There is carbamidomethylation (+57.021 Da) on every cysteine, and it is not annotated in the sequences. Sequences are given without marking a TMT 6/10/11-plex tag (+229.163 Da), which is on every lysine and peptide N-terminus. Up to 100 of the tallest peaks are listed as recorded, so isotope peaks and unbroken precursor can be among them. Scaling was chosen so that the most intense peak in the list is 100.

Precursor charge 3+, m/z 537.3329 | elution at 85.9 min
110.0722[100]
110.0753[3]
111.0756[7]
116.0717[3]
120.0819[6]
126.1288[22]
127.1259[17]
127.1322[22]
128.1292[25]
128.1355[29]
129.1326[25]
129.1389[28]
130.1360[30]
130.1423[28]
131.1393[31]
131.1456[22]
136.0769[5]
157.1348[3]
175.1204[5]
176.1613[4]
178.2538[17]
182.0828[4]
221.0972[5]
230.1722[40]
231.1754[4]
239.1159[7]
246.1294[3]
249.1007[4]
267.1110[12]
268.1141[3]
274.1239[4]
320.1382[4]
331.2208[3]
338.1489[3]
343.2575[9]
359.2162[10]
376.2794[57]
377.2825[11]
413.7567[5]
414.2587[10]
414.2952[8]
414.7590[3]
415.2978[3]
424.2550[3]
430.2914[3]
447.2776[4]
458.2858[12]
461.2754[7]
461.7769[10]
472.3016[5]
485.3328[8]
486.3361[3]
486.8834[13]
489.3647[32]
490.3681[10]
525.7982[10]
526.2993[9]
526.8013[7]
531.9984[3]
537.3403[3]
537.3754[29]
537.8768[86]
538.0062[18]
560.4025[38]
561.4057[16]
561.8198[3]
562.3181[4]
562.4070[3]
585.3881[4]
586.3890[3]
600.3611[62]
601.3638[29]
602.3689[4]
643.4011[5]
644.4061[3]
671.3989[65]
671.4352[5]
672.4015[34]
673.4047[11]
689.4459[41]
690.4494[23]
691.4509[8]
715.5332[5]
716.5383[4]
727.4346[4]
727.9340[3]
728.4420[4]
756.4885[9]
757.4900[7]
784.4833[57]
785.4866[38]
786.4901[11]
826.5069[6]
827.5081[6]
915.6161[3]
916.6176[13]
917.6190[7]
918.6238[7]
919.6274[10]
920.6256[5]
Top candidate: LAADALHEAIK
Reliability: 99%
Mass error: +10.2 ppm
Intensity explained: 76%
Taxon: Desulfitobacterium hafniense
Precursor neutral mass: 1608.977 Da
Order not shown by the fragments: none
What each peak is: 110.0722 (imm H) | 671.3989 (b5) | 600.3611 (b4) | 784.4833 (b6) | 376.2794 (y1) | 689.4459 (y4) | 230.1722 (cleaved tag) | 560.4025 (y3) | 785.4866 (b6 M+1) | 672.4015 (b5 M+1) | 489.3647 (y2) | 131.1393 (reporter) | 130.1360 (reporter) | 601.3638 (b4 M+1) | 128.1355 (reporter) | 129.1389 (reporter) | 130.1423 (reporter) | 128.1292 (reporter) | 129.1326 (reporter) | 690.4494 (y4 M+1) | 127.1322 (reporter) | 126.1288 (reporter) | 131.1456 (reporter) | 127.1259 (reporter) | 561.4057 (y3 M+1) | 267.1110 (internal HE) | 377.2825 (y1 M+1) | 673.4047 (b5 M+2) | 786.4901 (b6 M+2) | 490.3681 (y2 M+1) | 525.7982 (b8^2) | 343.2575 (b1) | 756.4885 (a6) | 526.2993 (b8^2 M+1) | 691.4509 (y4 M+2) | 485.3328 (b3) | 414.2952 (b2) | 239.1159 (internal HE-CO) | 526.8013 (b8^2 M+2) | 111.0756 (imm H M+1) | 757.4900 (a6 M+1) | 461.2754 (b7^2) | 827.5081 (y5 M+1) | 826.5069 (y5) | 413.7567 (y5^2) | 671.4352 (y4-H2O) | 643.4011 (a5) | 249.1007 (internal HE-H2O) | 231.1754 (cleaved tag M+1) | 602.3689 (b4 M+2) | 320.1382 (internal HEA-H2O) | 486.3361 (b3 M+1) | 415.2978 (b2 M+1) | 562.4070 (y3 M+2) | 338.1489 (internal HEA) | 644.4061 (a5 M+1) | 268.1141 (internal HE M+1)

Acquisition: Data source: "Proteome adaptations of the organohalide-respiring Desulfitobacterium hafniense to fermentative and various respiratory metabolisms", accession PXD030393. Origin (species): Desulfitobacterium hafniense DCB-2. The sample: strain: DCB-2; material: cells; extract: OFF-Gel peptide fraction; fraction: 04. Digestion enzyme: trypsin. Measured on Orbitrap Fusion Lumos (HCD).